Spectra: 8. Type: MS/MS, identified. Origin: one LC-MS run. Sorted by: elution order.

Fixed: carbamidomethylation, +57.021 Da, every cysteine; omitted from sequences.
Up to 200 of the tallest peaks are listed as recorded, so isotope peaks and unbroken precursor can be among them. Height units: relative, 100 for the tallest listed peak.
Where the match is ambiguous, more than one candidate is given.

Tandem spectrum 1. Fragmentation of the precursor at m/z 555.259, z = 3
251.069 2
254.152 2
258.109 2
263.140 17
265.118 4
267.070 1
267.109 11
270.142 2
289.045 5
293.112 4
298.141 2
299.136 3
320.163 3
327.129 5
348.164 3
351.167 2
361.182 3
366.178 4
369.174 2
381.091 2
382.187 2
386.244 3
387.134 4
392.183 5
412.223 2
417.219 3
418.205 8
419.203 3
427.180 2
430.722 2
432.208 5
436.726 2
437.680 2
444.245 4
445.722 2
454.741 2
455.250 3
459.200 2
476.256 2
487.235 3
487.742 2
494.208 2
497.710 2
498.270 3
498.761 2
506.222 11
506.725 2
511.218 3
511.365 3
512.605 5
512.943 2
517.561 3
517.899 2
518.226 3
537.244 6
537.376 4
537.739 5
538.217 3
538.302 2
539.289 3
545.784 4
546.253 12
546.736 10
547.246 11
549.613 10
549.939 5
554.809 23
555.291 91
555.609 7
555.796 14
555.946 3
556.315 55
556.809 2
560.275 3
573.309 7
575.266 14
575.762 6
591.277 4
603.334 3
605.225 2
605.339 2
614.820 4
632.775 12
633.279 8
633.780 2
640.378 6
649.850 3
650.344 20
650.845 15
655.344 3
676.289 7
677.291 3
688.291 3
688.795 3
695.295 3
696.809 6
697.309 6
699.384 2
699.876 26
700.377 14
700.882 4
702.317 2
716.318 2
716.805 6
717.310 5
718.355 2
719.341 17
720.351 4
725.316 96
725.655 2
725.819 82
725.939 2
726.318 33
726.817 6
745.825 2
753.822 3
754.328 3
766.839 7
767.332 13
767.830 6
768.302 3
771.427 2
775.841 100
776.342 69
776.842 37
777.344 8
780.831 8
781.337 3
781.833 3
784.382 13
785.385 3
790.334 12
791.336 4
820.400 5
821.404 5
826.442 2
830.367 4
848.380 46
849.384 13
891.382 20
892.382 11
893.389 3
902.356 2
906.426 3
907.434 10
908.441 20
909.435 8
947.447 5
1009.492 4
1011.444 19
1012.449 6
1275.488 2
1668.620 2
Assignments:
- 254.152: b_3-H2O
- 382.187: y_3-NH3
- 430.722: y_7++
- 517.561: y_13+++
- 517.899: y_13+++ M+1
- 575.266: y_9++
- 632.775: y_10++
- 633.279: y_10++ M+1
- 633.780: y_10++ M+2
- 688.291: y_11-NH3++
- 688.795: y_11-NH3++ M+1
- 696.809: y_11++
- 697.309: y_11++ M+1
- 716.318: y_12-H2O++
- 716.805: y_12-NH3++
- 717.310: y_12-NH3++ M+1
- 725.316: y_12++
- 725.819: y_12++ M+1
- 726.318: y_12++ M+2
- 726.817: y_12++ M+3
- 766.839: y_13-H2O++
- 767.332: y_13-NH3++
- 767.830: y_13-NH3++ M+1
- 775.841: y_13++
- 776.342: y_13++ M+1
- 776.842: y_13++ M+2
- 777.344: y_13++ M+3
Assignment: ITGQDCERGTFSHR (0.90)
Modifications: only the fixed ones
Probable second peptide in the scan: AFTNEEGGER/2 at m/z 555.25, with b_3 320.163, y_3 361.182, y_4 418.205, y_5 547.246, y_6 676.289, y_7 790.334, y_8 891.382

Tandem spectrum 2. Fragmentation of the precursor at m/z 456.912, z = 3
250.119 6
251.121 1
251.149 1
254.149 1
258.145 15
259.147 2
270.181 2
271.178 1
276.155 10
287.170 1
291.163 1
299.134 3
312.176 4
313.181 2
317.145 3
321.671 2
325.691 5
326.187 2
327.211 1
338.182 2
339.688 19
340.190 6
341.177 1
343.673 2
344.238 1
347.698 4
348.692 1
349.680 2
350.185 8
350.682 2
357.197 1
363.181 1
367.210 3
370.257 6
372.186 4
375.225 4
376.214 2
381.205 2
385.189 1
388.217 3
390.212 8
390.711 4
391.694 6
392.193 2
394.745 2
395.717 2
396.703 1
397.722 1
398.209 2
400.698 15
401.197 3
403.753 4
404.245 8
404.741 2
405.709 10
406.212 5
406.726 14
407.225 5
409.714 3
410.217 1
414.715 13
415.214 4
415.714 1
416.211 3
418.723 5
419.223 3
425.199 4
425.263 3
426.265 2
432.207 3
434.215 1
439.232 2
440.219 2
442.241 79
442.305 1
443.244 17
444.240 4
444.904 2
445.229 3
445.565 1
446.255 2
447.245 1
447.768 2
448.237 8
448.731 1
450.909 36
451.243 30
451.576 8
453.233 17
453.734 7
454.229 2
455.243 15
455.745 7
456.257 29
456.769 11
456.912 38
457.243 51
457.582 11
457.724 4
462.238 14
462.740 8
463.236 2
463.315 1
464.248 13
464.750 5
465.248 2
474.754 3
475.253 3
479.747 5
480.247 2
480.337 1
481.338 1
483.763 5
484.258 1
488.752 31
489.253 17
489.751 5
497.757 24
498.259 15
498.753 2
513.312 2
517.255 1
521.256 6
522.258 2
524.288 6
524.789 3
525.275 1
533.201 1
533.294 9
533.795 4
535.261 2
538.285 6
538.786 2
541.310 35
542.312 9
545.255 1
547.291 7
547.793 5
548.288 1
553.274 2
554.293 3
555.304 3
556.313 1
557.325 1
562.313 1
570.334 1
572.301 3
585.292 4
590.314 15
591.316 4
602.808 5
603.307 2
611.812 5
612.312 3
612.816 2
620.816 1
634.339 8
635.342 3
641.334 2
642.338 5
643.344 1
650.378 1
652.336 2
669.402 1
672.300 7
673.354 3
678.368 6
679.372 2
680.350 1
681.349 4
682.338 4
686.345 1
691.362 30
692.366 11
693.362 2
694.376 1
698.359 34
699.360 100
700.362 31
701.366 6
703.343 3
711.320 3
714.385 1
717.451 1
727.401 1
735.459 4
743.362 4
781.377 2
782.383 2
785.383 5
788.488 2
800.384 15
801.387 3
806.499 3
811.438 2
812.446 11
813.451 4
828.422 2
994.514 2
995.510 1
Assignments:
- 258.145: y_2-H2O
- 259.147: y_2-H2O M+1
- 276.155: y_2
- 317.145: internal-TGSA
- 327.211: b_3
- 338.182: internal-VHT
- 339.688: b_6++
- 340.190: b_6++ M+1
- 375.225: y_3
- 381.205: b_7-H2O++
- 390.212: b_7++
- 390.711: b_7++ M+1
- 405.709: y_8-H2O++
- 406.212: y_8-H2O++ M+1
- 409.714: b_8-H2O++
- 410.217: b_8-H2O++ M+1
- 414.715: y_8++
- 415.214: y_8++ M+1
- 415.714: y_8++ M+2
- 418.723: b_8++
- 419.223: b_8++ M+1
- 442.241: b_4
- 443.244: b_4 M+1
- 450.909: prec-H2O+++
- 451.243: prec-H2O+++ M+1
- 451.576: prec-H2O+++ M+2
- 453.233: b_9-H2O++
- 453.734: b_9-H2O++ M+1
- 455.243: y_9-H2O++
- 455.745: y_9-H2O++ M+1
- 456.912: prec+++
- 457.243: prec+++ M+1
- 462.238: b_9++
- 462.740: b_9++ M+1
- 464.248: y_9++
- 464.750: y_9++ M+1
- 465.248: internal-IDVH
- 488.752: b_10-H2O++
- 489.253: b_10-H2O++ M+1
- 489.751: b_10-H2O++ M+2
- 497.757: b_10++
- 498.259: b_10++ M+1
- 513.312: a_5
- 524.288: b_5-NH3
- 533.294: y_5
- 538.285: b_11-H2O++
- 538.786: b_11-H2O++ M+1
- 541.310: b_5
- 542.312: b_5 M+1
- 547.291: b_11++
- 547.793: b_11++ M+1
- 572.301: y_6-H2O
- 590.314: y_6
- 591.316: y_6 M+1
- 602.808: b_12-H2O++
- 603.307: b_12-H2O++ M+1
- 611.812: b_12++
- 612.312: b_12++ M+1
- 612.816: b_12++ M+2
- 650.378: a_6
- 673.354: y_7-H2O
- 678.368: b_6
- 679.372: b_6 M+1
- 691.362: y_7
- 692.366: y_7 M+1
- 828.422: y_8
- 994.514: b_10
- 995.510: b_10 M+1
Assignment: RGIDVHTGSAVEK (0.99)
Modifications: none
Probable second peptide in the scan: VIGSELHR/2 at m/z 455.76, with b_3 270.181, y_2 312.176, y_3 425.263, y_5 641.334, y_6 698.359, y_7 811.438

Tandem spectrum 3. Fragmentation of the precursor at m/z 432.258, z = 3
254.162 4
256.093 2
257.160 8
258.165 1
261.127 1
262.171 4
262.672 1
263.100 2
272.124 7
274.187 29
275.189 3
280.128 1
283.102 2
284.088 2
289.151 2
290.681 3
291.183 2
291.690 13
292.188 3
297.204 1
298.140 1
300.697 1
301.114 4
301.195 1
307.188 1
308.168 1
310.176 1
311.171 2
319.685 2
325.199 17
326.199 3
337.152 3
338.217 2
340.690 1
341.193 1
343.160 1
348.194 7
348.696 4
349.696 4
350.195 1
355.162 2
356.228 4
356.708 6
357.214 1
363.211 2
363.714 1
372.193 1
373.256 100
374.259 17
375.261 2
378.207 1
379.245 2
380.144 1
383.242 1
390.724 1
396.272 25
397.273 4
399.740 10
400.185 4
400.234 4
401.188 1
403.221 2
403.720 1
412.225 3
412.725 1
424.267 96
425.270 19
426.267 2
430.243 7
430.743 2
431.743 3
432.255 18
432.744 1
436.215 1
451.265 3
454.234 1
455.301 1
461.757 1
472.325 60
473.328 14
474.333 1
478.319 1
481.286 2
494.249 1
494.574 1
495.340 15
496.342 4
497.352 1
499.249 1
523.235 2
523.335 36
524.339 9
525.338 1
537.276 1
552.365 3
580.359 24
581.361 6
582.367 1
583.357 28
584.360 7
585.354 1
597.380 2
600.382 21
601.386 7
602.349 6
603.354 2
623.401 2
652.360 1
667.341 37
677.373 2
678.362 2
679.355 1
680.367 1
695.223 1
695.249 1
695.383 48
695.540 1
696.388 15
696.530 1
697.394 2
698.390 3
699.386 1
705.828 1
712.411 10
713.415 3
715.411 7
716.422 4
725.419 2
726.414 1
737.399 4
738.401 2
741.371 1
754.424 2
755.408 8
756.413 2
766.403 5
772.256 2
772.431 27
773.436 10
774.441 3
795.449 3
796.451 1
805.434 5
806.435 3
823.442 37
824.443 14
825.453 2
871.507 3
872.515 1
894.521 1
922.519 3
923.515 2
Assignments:
- 254.162: b_2
- 257.160: y_2-NH3
- 258.165: y_2-NH3 M+1
- 262.171: b_5++
- 262.672: b_5++ M+1
- 272.124: internal-VGD
- 274.187: y_2
- 275.189: y_2 M+1
- 290.681: b_6++
- 291.183: b_6++ M+1
- 297.204: a_3
- 300.697: y_5++
- 301.114: internal-GDQ
- 307.188: b_3-H2O
- 308.168: b_3-NH3
- 325.199: b_3
- 326.199: b_3 M+1
- 343.160: internal-DQV
- 348.194: b_7++
- 348.696: b_7++ M+1
- 356.228: y_3-NH3
- 373.256: y_3
- 374.259: y_3 M+1
- 375.261: y_3 M+2
- 378.207: y_7-NH3++
- 396.272: a_4
- 397.273: a_4 M+1
- 400.185: internal-VGDQ
- 401.188: internal-VGDQ M+1
- 403.221: b_8-H2O++
- 403.720: b_8-H2O++ M+1
- 412.225: b_8++
- 412.725: b_8++ M+1
- 424.267: b_4
- 425.270: b_4 M+1
- 432.255: prec+++
- 455.301: y_4-NH3
- 461.757: b_9++
- 472.325: y_4
- 473.328: y_4 M+1
- 474.333: y_4 M+2
- 495.340: a_5
- 496.342: a_5 M+1
- 523.335: b_5
- 524.339: b_5 M+1
- 525.338: b_5 M+2
- 552.365: a_6
- 580.359: b_6
- 581.361: b_6 M+1
- 582.367: b_6 M+2
- 583.357: y_5-NH3
- 584.360: y_5-NH3 M+1
- 600.382: y_5
- 601.386: y_5 M+1
- 677.373: b_7-H2O
- 678.362: b_7-NH3
- 695.383: b_7
- 696.388: b_7 M+1
- 697.394: b_7 M+2
- 698.390: y_6-NH3
- 715.411: y_6
- 754.424: y_7-H2O
- 755.408: y_7-NH3
- 756.413: y_7-NH3 M+1
- 772.431: y_7
- 773.436: y_7 M+1
- 774.441: y_7 M+2
- 795.449: a_8
- 796.451: a_8 M+1
- 805.434: b_8-H2O
- 806.435: b_8-H2O M+1
- 823.442: b_8
- 824.443: b_8 M+1
- 825.453: b_8 M+2
- 871.507: y_8
- 872.515: y_8 M+1
- 894.521: a_9
- 922.519: b_9
- 923.515: b_9 M+1
Assignment: RPAVVGDQVVVR (0.99)
Modifications: none

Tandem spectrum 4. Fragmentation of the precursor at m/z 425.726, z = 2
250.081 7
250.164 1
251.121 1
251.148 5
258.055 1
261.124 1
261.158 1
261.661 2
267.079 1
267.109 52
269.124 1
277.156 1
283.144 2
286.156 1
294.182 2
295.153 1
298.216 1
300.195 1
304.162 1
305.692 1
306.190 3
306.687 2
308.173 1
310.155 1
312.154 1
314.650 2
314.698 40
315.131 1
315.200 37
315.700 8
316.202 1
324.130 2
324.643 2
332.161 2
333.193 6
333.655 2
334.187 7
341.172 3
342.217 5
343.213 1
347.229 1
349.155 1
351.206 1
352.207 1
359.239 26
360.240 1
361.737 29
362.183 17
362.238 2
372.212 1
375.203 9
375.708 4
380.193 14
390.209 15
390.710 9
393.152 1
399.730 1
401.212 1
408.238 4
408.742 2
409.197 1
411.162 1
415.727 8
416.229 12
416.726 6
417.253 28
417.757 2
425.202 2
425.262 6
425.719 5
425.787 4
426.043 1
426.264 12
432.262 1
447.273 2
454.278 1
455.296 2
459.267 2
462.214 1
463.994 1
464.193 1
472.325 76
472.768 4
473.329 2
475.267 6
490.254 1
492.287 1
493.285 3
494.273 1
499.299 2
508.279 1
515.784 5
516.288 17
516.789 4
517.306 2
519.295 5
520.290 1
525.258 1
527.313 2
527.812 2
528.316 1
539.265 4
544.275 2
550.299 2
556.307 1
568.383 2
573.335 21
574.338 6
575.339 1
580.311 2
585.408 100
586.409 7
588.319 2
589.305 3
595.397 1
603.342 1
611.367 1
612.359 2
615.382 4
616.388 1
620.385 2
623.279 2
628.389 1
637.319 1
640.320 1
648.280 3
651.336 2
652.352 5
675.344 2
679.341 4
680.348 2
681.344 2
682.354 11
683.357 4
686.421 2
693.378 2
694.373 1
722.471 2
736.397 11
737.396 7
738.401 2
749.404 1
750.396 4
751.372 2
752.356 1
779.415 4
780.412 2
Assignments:
- 251.148: y_4-H2O++
- 332.161: b_3
- 333.193: y_2
- 390.209: y_6++
- 390.710: y_6++ M+1
- 432.262: y_3
- 519.295: y_4
- 682.354: y_5
- 683.357: y_5 M+1
- 779.415: y_6
- 780.412: y_6 M+1
Assignment: APYSVWK (0.90)
Modifications: none
Probable second peptide in the scan: EHILLAR/2 at m/z 426.26, with b_2 267.109, y_3 359.239, b_3 380.193, y_4 472.325, y_5 585.408, y_6 722.471

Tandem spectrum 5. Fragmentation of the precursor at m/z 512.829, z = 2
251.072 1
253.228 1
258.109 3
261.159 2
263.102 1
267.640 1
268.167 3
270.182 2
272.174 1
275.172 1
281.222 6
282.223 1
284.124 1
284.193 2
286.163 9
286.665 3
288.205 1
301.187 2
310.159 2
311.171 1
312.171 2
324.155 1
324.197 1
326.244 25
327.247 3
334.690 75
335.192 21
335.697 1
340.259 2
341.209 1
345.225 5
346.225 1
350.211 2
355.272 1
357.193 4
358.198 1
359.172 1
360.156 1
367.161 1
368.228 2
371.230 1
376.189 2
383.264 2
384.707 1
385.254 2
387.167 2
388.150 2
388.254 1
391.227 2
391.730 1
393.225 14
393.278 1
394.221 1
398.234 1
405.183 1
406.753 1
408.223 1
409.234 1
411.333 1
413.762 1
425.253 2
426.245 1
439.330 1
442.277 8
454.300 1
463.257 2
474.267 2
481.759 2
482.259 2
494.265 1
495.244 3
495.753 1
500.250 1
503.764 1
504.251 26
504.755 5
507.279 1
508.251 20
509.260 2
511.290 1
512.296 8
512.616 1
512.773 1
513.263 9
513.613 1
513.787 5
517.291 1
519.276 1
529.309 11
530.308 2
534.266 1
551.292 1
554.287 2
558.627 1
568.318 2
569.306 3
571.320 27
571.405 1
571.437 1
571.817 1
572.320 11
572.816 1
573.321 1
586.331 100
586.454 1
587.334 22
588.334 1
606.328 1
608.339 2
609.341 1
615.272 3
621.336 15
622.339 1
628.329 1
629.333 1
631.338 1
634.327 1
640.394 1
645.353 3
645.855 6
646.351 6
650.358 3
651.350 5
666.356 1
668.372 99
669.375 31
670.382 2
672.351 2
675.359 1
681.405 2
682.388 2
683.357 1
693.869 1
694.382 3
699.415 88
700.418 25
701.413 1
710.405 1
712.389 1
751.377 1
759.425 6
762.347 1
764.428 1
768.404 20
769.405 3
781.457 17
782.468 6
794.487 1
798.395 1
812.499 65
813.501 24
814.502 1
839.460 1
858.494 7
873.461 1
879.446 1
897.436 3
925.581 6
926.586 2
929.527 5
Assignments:
- 268.167: internal-GPI
- 288.205: y_2
- 326.244: b_3
- 327.247: b_3 M+1
- 340.259: internal-LIL
- 341.209: y_7-H2O++
- 350.211: y_7++
- 368.228: y_3-NH3
- 371.230: internal-ILGS
- 385.254: y_3
- 406.753: y_8++
- 411.333: a_4
- 425.253: y_4-NH3
- 439.330: b_4
- 442.277: y_4
- 529.309: y_5
- 530.308: y_5 M+1
- 568.318: y_6-H2O
- 569.306: y_6-NH3
- 586.331: y_6
- 587.334: y_6 M+1
- 588.334: y_6 M+2
- 681.405: y_7-H2O
- 682.388: y_7-NH3
- 699.415: y_7
- 700.418: y_7 M+1
- 794.487: y_8-H2O
- 812.499: y_8
- 813.501: y_8 M+1
- 814.502: y_8 M+2
- 925.581: y_9
- 926.586: y_9 M+1
Assignment: VLILGSGPIR (0.99)
Modifications: none
Probable second peptide in the scan: GWLPPEGLR/2 at m/z 512.78, with y_3 345.225, b_3 357.193, y_4 474.267, y_5 571.320, y_6 668.372, y_7 781.457

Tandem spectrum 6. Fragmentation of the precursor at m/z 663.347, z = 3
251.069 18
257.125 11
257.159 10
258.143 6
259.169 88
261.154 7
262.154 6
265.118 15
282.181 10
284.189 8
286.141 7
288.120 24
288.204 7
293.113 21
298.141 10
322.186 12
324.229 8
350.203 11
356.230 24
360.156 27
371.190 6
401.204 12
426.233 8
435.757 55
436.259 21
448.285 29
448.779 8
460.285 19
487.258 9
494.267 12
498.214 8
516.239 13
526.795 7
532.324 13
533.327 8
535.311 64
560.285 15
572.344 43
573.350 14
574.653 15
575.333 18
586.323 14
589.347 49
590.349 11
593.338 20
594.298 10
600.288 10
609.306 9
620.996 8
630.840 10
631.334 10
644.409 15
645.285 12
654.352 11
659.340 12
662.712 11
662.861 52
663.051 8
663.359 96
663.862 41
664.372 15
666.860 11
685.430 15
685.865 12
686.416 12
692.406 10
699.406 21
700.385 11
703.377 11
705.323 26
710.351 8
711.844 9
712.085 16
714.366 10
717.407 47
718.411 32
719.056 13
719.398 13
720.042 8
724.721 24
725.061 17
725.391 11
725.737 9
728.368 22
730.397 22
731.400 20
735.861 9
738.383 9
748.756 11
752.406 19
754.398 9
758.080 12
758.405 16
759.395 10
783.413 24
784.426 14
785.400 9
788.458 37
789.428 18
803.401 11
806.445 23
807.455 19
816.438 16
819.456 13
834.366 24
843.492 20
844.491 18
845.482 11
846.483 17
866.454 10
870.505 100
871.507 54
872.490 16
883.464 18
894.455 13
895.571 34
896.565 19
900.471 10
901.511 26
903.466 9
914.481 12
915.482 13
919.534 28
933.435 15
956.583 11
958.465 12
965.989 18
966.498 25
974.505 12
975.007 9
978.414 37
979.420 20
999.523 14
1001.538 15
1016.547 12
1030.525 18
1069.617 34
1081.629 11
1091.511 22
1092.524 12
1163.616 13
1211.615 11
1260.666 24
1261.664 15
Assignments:
- 288.120: b_3
- 322.186: y_2
- 401.204: b_4
- 532.324: y_4
- 533.327: y_4 M+1
- 589.347: y_5
- 590.349: y_5 M+1
- 600.288: b_6
- 630.840: y_11++
- 685.865: y_12-H2O++
- 700.385: y_6-NH3
- 710.351: b_7-H2O
- 717.407: y_6
- 718.411: y_6 M+1
- 728.368: b_7
- 785.400: y_14-H2O++
- 901.511: y_8
- 999.523: y_9-NH3
- 1016.547: y_9
- 1163.616: y_10
- 1260.666: y_11
- 1261.664: y_11 M+1
Assignment: SEALAQQPFDLAQGPLFR (0.99)
Modifications: none
Probable second peptide in the scan: SGLPALNVTLWR/2 at m/z 663.88, with b_3 258.143, b_5 426.233, y_4 575.333, y_9 1069.617

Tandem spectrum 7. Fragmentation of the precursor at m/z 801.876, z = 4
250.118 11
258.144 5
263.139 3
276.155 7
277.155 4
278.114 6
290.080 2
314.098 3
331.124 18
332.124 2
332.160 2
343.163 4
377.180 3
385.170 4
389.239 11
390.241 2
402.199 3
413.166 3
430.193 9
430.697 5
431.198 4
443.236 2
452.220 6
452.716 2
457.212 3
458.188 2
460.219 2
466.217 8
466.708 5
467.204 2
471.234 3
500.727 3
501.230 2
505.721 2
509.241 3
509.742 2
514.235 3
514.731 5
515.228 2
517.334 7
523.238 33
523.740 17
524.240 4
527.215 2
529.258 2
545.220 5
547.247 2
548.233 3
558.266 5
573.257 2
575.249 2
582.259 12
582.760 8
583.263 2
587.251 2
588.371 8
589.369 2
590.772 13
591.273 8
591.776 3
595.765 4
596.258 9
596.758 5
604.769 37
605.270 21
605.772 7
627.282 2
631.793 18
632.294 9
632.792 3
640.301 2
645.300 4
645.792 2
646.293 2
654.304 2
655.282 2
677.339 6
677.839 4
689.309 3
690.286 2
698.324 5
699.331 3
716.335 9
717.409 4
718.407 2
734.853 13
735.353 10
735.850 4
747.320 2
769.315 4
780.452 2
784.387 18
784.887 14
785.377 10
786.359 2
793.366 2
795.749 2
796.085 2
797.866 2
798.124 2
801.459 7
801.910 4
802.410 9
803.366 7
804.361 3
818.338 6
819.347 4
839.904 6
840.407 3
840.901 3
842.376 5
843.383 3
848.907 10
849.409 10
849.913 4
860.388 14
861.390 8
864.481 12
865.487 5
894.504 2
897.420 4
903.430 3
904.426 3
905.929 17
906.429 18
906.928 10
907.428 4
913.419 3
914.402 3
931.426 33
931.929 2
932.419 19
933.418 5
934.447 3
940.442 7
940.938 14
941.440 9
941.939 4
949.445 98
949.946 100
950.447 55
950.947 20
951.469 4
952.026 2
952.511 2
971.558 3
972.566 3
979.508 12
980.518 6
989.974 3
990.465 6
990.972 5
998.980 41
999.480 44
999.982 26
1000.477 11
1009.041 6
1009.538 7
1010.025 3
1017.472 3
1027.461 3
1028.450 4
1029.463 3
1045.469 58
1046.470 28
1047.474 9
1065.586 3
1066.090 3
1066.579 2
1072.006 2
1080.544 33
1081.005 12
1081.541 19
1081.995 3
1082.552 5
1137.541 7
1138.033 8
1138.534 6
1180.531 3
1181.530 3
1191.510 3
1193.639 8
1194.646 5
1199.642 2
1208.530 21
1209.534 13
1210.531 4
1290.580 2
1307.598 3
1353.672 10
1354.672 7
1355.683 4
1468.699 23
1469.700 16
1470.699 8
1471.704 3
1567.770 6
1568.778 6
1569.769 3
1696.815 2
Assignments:
- 250.118: internal-NY-CO
- 258.144: y_2-H2O
- 263.139: internal-YV
- 276.155: y_2
- 278.114: internal-NY
- 331.124: internal-SNE
- 343.163: internal-NEV
- 377.180: internal-NYV
- 389.239: y_3
- 390.241: y_3 M+1
- 430.193: internal-VSNE
- 431.198: internal-VSNE M+1
- 457.212: b_10-H2O++
- 458.188: internal-NEVD
- 466.217: b_10++
- 471.234: b_4
- 514.235: b_11-H2O++
- 517.334: y_4
- 523.238: b_11++
- 523.740: b_11++ M+1
- 524.240: b_11++ M+2
- 558.266: b_5
- 588.371: y_5
- 589.369: y_5 M+1
- 595.765: b_12-H2O++
- 596.258: b_12-NH3++
- 596.758: b_12-NH3++ M+1
- 604.769: b_12++
- 605.270: b_12++ M+1
- 605.772: b_12++ M+2
- 627.282: b_6-H2O
- 645.300: b_6
- 645.792: b_13-NH3++
- 646.293: b_13-NH3++ M+1
- 654.304: b_13++
- 677.339: y_11++
- 677.839: y_11++ M+1
- 689.309: b_14-NH3++
- 698.324: b_7-H2O
- 699.331: b_7-H2O M+1
- 716.335: b_7
- 717.409: y_6
- 718.407: y_6 M+1
- 734.853: y_12++
- 735.353: y_12++ M+1
- 735.850: y_12++ M+2
- 784.387: y_13++
- 784.887: y_13++ M+1
- 839.904: y_14-H2O++
- 840.407: y_14-H2O++ M+1
- 840.901: y_14-H2O++ M+2
- 842.376: b_9-H2O
- 843.383: b_9-H2O M+1
- 848.907: y_14++
- 849.409: y_14++ M+1
- 849.913: y_14++ M+2
- 860.388: b_9
- 861.390: b_9 M+1
- 864.481: y_7
- 865.487: y_7 M+1
- 897.420: y_15-NH3++
- 903.430: a_10
- 904.426: a_10 M+1
- 905.929: y_15++
- 906.429: y_15++ M+1
- 906.928: y_15++ M+2
- 907.428: y_15++ M+3
- 913.419: b_10-H2O
- 931.426: b_10
- 940.442: y_16-H2O++
- 940.938: y_16-NH3++
- 941.440: y_16-NH3++ M+1
- 941.939: y_16-NH3++ M+2
- 949.445: y_16++
- 949.946: y_16++ M+1
- 950.447: y_16++ M+2
- 950.947: y_16++ M+3
- 979.508: y_8
- 980.518: y_8 M+1
- 989.974: y_17-H2O++
- 990.465: y_17-NH3++
- 990.972: y_17-NH3++ M+1
- 998.980: y_17++
- 999.480: y_17++ M+1
- 999.982: y_17++ M+2
- 1000.477: y_17++ M+3
- 1017.472: a_11
- 1027.461: b_11-H2O
- 1028.450: b_11-NH3
- 1045.469: b_11
- 1046.470: b_11 M+1
- 1047.474: b_11 M+2
- 1072.006: y_18-NH3++
- 1137.541: y_19++
- 1138.033: y_19++ M+1
- 1138.534: y_19++ M+2
- 1180.531: a_12
- 1181.530: a_12 M+1
- 1191.510: b_12-NH3
- 1193.639: y_10
- 1194.646: y_10 M+1
- 1208.530: b_12
- 1209.534: b_12 M+1
- 1210.531: b_12 M+2
- 1290.580: b_13-NH3
- 1307.598: b_13
- 1353.672: y_11
- 1354.672: y_11 M+1
- 1355.683: y_11 M+2
- 1468.699: y_12
- 1469.700: y_12 M+1
- 1470.699: y_12 M+2
- 1471.704: y_12 M+3
- 1567.770: y_13
- 1568.778: y_13 M+1
- 1569.769: y_13 M+2
- 1696.815: y_14
Assignment: LYGHSSASGANYVSNEVDCLTDFEAKLEK (0.99)
Modifications: only the fixed ones

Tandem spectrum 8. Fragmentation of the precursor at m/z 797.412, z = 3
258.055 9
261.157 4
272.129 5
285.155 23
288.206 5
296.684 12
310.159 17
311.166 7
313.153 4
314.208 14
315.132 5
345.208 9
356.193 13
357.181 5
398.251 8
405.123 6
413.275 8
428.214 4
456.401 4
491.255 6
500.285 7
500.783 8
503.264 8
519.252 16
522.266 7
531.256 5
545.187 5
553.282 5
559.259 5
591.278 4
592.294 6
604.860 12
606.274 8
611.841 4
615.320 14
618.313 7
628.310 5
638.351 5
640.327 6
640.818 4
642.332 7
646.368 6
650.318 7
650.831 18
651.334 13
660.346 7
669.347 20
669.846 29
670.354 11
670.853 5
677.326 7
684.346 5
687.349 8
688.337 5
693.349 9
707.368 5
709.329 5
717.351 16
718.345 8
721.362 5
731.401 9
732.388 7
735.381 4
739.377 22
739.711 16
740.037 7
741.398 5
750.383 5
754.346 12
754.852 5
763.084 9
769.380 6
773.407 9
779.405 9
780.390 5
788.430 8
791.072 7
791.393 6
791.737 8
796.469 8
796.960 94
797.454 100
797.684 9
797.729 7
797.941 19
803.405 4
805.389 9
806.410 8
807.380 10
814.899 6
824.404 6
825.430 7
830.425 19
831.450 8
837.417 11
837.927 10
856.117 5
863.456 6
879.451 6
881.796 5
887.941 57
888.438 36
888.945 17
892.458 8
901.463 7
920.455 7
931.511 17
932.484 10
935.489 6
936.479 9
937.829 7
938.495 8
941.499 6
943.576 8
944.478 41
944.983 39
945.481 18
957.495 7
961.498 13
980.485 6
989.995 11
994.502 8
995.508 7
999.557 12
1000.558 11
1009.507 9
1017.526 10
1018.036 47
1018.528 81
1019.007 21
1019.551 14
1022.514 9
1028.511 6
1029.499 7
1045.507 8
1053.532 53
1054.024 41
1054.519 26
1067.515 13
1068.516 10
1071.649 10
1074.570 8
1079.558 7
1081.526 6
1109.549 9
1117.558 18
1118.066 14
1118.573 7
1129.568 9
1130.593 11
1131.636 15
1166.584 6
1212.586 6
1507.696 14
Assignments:
- 285.155: b_3
- 356.193: b_4
- 500.285: y_4-NH3
- 503.264: b_5
- 615.320: y_10++
- 642.332: y_11-NH3++
- 650.831: y_11++
- 651.334: y_11++ M+1
- 707.368: y_12++
- 791.393: prec-H2O+++
- 791.737: prec-NH3+++
- 837.417: y_14++
- 887.941: y_15++
- 888.438: y_15++ M+1
- 888.945: y_15++ M+2
- 935.489: y_16-H2O++
- 944.478: y_16++
- 944.983: y_16++ M+1
- 945.481: y_16++ M+2
- 1009.507: y_17-NH3++
- 1018.036: y_17++
- 1018.528: y_8
- 1053.532: y_18++
- 1054.024: y_18++ M+1
- 1054.519: y_18++ M+2
- 1117.558: y_19++
- 1118.066: y_19++ M+1
- 1118.573: y_19++ M+2
- 1212.586: y_10-NH3
Assignment: GVQAFITEMLAPNRSEERVDK (0.90)
Modifications: none

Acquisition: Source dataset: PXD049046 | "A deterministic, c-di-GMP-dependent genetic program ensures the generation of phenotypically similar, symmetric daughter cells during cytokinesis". Sample species: Myxococcus xanthus. Recorded for this sample: material: cells; treatment: biotin 100 µM and cephalexin 35 µg/ml; time: 4 h; medium: 1% CTT liquid medium; extract: streptavidin enrichment of biotinylated proteins, on-bead tryptic digest. The protein sample was treated with trypsin for digestion. Mass spectrometer: Orbitrap Exploris 480. Fragmentation method: HCD.